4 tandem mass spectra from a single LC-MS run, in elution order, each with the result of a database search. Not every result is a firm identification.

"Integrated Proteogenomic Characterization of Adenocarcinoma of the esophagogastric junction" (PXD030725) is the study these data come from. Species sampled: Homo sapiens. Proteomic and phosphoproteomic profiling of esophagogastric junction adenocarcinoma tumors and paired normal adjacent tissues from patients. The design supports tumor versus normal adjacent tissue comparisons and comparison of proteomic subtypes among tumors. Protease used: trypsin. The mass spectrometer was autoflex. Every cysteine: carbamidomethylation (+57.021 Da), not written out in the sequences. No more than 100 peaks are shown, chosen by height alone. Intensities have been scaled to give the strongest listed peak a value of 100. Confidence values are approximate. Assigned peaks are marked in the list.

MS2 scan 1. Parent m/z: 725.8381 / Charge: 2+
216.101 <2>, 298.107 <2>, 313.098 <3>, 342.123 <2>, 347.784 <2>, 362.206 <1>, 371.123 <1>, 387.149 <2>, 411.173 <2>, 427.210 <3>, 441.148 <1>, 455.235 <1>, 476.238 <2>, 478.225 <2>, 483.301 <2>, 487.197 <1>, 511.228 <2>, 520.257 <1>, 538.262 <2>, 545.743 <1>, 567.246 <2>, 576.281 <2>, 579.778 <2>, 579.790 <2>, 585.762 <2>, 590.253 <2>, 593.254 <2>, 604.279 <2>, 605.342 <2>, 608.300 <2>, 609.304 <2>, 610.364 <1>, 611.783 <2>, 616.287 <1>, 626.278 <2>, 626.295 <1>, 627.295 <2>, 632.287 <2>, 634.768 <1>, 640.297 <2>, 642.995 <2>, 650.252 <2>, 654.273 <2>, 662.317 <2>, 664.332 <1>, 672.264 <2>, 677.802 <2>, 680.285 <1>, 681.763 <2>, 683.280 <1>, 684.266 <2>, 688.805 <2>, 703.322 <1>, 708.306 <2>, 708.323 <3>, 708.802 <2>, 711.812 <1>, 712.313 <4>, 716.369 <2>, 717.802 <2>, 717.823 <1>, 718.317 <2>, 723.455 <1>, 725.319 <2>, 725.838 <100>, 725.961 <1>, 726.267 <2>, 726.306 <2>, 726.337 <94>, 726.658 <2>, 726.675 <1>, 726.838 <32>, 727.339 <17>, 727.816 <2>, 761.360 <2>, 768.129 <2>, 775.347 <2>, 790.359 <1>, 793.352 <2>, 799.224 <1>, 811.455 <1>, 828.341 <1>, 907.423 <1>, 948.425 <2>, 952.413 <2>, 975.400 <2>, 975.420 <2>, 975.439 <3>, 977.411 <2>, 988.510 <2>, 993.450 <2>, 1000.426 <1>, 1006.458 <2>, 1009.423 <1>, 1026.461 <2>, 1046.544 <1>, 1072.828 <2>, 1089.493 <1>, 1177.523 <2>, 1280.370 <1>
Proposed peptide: no confident match

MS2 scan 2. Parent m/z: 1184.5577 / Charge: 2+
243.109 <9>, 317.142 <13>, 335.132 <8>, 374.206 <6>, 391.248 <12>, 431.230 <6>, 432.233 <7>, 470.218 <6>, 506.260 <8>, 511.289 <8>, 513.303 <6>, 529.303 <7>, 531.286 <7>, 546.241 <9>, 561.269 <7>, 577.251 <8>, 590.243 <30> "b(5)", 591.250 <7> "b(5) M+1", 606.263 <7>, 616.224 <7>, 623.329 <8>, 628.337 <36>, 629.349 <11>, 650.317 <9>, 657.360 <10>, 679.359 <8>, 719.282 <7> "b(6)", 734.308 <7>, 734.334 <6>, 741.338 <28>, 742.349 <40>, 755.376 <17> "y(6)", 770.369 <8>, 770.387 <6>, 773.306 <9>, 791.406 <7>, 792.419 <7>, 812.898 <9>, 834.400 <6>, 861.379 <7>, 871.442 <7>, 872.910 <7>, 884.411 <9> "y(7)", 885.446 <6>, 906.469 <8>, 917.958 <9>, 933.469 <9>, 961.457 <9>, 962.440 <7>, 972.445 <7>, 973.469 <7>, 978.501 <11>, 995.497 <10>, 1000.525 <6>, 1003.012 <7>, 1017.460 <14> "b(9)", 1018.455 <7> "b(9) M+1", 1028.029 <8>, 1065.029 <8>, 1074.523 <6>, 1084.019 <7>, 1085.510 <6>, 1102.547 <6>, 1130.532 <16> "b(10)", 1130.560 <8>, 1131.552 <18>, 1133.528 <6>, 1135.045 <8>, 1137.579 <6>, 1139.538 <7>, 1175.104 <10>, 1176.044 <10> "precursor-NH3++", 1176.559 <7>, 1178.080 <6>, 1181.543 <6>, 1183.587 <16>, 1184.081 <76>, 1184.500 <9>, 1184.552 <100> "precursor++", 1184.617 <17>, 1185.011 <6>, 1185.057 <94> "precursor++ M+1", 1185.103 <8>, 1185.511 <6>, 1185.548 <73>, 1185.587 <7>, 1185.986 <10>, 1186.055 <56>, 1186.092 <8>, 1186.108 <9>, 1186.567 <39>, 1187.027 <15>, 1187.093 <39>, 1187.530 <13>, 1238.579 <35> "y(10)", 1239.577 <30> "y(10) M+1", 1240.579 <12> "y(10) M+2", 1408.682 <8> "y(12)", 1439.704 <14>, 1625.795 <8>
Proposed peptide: M[+15.9949]DLDVEQLGIPEQEYSCVVK - tentative, 45%; or anything else - tentative, 55%

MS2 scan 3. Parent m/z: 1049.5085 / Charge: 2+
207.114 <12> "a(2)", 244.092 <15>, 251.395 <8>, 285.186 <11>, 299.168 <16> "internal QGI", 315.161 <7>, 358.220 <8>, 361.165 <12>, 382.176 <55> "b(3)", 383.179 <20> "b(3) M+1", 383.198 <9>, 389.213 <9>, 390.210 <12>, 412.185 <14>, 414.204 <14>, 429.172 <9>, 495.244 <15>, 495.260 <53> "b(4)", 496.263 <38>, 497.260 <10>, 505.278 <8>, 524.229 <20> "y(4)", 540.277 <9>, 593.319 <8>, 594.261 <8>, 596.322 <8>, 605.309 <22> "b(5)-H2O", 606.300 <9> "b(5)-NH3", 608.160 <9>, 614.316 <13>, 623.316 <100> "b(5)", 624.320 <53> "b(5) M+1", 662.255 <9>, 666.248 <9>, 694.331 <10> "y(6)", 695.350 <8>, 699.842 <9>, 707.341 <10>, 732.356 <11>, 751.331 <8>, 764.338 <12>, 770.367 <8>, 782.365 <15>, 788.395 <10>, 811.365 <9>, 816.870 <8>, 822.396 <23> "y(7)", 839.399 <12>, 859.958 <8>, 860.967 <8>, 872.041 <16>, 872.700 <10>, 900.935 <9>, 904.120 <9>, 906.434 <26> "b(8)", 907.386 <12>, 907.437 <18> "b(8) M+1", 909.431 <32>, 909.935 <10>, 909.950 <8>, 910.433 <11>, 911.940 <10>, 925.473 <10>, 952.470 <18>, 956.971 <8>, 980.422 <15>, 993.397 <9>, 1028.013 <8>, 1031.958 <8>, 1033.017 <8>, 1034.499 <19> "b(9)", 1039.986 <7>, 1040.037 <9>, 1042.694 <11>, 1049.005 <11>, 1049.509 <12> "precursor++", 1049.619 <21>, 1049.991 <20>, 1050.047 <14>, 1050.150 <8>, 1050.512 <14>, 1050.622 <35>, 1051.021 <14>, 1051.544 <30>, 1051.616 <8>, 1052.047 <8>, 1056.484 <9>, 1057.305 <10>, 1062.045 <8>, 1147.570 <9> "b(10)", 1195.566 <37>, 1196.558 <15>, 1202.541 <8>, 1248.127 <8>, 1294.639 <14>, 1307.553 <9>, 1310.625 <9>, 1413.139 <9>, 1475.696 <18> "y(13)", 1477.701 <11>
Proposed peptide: SFFLQPGEQLEQGIQDVY - confident, 99%

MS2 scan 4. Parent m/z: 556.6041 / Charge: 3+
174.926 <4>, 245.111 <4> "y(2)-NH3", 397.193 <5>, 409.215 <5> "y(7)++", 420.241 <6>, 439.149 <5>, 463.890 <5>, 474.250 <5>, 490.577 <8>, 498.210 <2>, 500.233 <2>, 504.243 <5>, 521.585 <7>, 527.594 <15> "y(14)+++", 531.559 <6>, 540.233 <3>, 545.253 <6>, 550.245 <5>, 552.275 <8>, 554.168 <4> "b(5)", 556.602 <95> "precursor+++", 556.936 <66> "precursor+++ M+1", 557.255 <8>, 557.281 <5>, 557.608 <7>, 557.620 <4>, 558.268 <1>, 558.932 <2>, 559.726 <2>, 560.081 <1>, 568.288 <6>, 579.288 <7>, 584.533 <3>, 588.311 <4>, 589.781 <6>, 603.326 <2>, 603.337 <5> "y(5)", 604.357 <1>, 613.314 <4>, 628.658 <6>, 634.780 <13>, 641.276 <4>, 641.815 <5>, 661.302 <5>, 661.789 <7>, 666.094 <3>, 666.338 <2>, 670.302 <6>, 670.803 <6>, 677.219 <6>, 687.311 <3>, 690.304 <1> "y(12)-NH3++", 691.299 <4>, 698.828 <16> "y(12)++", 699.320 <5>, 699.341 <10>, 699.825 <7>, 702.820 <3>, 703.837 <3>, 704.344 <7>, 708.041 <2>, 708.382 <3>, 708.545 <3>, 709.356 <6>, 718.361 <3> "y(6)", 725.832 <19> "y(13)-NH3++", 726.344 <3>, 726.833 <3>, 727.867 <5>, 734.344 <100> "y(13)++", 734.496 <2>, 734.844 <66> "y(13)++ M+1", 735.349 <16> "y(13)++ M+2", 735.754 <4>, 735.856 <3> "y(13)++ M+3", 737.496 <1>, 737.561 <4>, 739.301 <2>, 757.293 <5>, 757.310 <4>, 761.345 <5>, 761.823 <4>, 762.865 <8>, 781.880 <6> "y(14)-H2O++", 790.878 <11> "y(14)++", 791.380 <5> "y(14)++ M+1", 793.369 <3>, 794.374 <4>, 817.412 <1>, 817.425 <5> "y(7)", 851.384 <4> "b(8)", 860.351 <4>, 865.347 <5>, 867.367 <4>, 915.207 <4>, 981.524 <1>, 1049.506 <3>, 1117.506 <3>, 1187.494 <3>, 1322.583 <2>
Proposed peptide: SLADELALVDVLEDK with a calcium ion in place of two protons (+37.947 Da); the site is not settled - fairly confident, 90%